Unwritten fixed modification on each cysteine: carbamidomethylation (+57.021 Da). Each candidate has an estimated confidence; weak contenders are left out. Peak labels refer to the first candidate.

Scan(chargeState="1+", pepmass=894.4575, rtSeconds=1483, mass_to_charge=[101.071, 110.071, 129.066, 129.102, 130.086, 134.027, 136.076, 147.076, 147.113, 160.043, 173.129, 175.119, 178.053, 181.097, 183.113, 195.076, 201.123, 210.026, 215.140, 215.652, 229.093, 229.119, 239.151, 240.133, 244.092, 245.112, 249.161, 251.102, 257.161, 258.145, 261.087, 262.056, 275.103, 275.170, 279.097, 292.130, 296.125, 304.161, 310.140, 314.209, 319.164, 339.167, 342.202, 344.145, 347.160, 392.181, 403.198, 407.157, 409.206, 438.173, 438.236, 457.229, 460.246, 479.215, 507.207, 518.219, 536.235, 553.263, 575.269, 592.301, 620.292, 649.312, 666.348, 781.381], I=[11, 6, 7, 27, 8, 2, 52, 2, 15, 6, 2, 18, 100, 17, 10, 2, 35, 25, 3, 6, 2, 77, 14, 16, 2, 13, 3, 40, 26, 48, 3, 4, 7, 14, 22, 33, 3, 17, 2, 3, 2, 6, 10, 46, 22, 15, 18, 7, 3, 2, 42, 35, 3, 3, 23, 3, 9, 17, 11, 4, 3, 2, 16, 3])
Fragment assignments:
y1 +K 147.113
y2 +Q 275.170
y3 +Y 438.236
y4 +D 553.263
y5 +I 666.348
y6 +D 781.381
b2 +ID 229.119
b3 +I 342.202
b4 +D 457.229
b5 +Y 620.292
y1-H2O 129.102
y2-H2O 257.161
y4-NH3 536.235
y5-NH3 649.312
a2 201.123
a3 314.209
a5 592.301
int. DID 344.145
int. IDY 392.181
int. DYQ 407.157
int. DIDY 507.207
Q immonium 101.071
Y immonium 136.076
Sequences that fit:
1. IDIDYQK: 0.99
Mods: none
Theoretical neutral mass: 893.4494 Da
Mass error: +0.9 ppm
Source protein: Splicing factor 3B subunit 2 (Sf3b2, Q3UJB0)
Location: 547-553
Organism: Mus musculus
Precursor neutral mass: 893.450 Da
Order not shown by the fragments: none

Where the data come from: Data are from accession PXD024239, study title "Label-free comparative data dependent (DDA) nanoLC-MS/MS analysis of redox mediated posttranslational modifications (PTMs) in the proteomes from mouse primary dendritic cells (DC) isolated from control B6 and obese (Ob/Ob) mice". The sample was obtained from Mus musculus. Splenic dendritic cells (Flt3-L expanded) lysed; reduced (TCEP), alkylated (iodoacetamide), digested with Lys-C, trypsin and Glu-C; C18 desalted. Easy nLC 1000, 120 min gradient, Q Exactive HF positive DDA top15 HCD; technical duplicates. The protease here was trypsin. Mass spectrometer: Q Exactive HF.